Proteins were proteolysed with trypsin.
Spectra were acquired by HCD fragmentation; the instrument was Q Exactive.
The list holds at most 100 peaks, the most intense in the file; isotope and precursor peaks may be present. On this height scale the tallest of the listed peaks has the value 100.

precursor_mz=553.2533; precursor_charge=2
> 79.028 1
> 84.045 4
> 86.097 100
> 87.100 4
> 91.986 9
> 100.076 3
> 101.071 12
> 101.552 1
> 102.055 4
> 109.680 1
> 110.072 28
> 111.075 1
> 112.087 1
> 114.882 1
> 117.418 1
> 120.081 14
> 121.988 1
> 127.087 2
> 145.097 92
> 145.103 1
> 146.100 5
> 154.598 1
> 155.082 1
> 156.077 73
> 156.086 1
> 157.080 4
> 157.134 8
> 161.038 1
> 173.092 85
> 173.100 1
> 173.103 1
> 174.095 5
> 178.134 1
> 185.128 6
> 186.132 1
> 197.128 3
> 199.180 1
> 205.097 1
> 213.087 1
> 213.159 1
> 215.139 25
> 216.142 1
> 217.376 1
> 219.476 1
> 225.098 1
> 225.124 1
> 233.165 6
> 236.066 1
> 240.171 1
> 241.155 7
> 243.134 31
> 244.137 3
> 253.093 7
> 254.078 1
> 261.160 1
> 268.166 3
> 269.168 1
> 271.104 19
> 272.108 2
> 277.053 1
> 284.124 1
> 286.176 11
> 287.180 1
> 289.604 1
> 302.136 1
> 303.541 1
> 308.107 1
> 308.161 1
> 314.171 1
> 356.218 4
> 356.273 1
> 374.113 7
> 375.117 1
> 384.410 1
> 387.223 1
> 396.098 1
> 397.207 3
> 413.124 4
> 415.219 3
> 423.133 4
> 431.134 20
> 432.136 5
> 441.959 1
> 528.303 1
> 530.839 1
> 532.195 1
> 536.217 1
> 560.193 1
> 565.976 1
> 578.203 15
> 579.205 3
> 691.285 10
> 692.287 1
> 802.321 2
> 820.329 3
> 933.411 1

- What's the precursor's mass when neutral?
  Neutral mass = 2 × (m/z − 1.00728) = 1104.492 Da.

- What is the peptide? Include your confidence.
  TALELFGCDH (very high, 99%)

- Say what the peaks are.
  E-H2O immonium 84.05
L/I immonium 86.10
L/I immonium iso1 87.10
E immonium 102.06
H immonium 110.07
H immonium iso1 111.08
F immonium 120.08
a2+ 145.10
a2+ iso1 146.10
b2-H2O+ 155.08
y1+ 156.08
y1+ iso1 157.08
internal AL-CO 157.13
internal GC 161.04
b2+ 173.09
b2+ iso1 174.10
internal AL 185.13
internal AL iso1 186.13
internal FG 205.10
internal LE-CO 215.14
internal LE-CO iso1 216.14
internal LE-H2O 225.12
internal LF-CO 233.17
internal LE 243.13
internal LE iso1 244.14
y2-H2O+ 253.09
internal LF 261.16
b3-H2O+ 268.17
b3-H2O+ iso1 269.17
y2+ 271.10
y2+ iso1 272.11
b3+ 286.18
b3+ iso1 287.18
y5++ 289.60
internal FGC 308.11
internal ALE 314.17
internal LEL 356.22
y3+ 374.11
y3+ iso1 375.12
a4+ 387.22
b4-H2O+ 397.21
y4-H2O+ 413.12
b4+ 415.22
internal FGCD 423.13
y4+ 431.13
y4+ iso1 432.14
b5+ 528.30
y5-H2O+ 560.19
y5+ 578.20
y5+ iso1 579.21
y6+ 691.29
y6+ iso1 692.29
y7-H2O+ 802.32
y7+ 820.33
y8+ 933.41

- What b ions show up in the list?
  b2, b3, b4 and b5.

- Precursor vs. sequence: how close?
  Calc. m/z 553.2528, error +1.0 ppm.

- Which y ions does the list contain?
  y1, y2, y3, y4, y5, y6, y7 and y8.